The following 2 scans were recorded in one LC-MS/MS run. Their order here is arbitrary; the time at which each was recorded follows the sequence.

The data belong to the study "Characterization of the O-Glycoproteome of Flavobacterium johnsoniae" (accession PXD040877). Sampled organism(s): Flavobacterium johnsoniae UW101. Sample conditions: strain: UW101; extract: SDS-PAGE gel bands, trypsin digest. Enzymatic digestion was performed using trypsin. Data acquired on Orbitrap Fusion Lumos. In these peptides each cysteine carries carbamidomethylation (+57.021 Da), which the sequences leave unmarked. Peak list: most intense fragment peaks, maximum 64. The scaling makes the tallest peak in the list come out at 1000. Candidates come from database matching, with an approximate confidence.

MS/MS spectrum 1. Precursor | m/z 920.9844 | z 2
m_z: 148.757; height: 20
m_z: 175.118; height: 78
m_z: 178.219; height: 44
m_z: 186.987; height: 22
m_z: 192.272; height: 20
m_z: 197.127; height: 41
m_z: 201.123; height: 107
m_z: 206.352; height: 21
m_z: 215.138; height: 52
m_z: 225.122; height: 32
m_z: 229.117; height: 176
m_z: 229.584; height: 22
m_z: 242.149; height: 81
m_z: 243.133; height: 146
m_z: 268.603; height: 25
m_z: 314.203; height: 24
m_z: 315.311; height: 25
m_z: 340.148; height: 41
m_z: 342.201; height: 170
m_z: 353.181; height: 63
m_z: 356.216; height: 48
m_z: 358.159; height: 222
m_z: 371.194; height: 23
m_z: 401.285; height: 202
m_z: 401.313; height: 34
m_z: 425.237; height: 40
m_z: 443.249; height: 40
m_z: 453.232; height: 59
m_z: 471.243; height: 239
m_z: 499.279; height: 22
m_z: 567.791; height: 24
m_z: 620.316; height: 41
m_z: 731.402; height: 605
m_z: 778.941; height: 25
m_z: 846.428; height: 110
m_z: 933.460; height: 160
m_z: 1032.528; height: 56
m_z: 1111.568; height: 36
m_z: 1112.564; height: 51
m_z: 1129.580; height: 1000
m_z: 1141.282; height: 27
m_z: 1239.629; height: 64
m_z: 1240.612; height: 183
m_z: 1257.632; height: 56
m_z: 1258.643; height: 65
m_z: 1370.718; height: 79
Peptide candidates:
  IDLEIQPVSN(deam)SQDLLR: high
Ions assigned: 175.12 y1 | 197.13 internal PV | 201.12 a2 | 215.14 internal LE-28 | 225.12 internal LE-18 | 229.12 b2 | 242.15 internal IQ | 243.13 internal LE | 314.20 a3 | 340.15 internal DLE-18 | 342.20 b3 | 353.18 internal EIQ-18 | 356.22 internal LEI | 358.16 internal DLE | 371.19 internal EIQ | 401.29 y3 | 443.25 a4 | 453.23 b4-18 | 471.24 b4 | 620.32 y11-18^2 | 731.40 y6 | 846.43 y7 | 933.46 y8 | 1032.53 y9 | 1111.57 y10-18 | 1129.58 y10 | 1239.63 y11-18 | 1240.61 y11-17 | 1257.63 y11 | 1258.64 y11 M+1 | 1370.72 y12
Eluted at 48.5 min

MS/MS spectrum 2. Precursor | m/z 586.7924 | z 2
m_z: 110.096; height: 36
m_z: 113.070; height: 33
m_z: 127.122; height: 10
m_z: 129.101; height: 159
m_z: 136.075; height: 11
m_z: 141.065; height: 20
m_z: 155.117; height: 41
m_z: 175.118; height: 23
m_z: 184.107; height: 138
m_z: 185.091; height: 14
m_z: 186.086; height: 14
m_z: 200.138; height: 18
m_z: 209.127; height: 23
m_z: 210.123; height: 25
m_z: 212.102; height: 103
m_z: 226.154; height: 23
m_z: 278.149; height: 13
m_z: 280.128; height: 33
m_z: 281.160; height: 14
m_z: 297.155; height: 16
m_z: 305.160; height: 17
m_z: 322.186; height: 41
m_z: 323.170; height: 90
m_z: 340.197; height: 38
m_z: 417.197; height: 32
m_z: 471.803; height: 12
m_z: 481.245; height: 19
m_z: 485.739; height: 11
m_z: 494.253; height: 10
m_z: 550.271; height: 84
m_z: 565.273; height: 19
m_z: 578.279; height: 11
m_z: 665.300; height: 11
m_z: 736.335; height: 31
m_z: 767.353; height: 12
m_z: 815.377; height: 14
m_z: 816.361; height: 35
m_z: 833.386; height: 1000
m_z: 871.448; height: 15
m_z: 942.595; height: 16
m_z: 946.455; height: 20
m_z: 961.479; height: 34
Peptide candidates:
  (+26)-NAKPADNNFR: fairly high
Ions assigned: 113.07 a1 | 141.07 b1 | 175.12 y1 | 184.11 a2 | 200.14 internal AK | 212.10 b2 | 226.15 internal KP | 305.16 y2-17 | 322.19 y2 | 323.17 b3-17 | 340.20 b3 | 417.20 y7^2 | 481.25 y8^2 | 550.27 y4 | 578.28 prec-17^2 | 665.30 y5 | 736.34 y6 | 815.38 y7-18 | 816.36 y7-17 | 833.39 y7 | 961.48 y8
Eluted at 21.2 min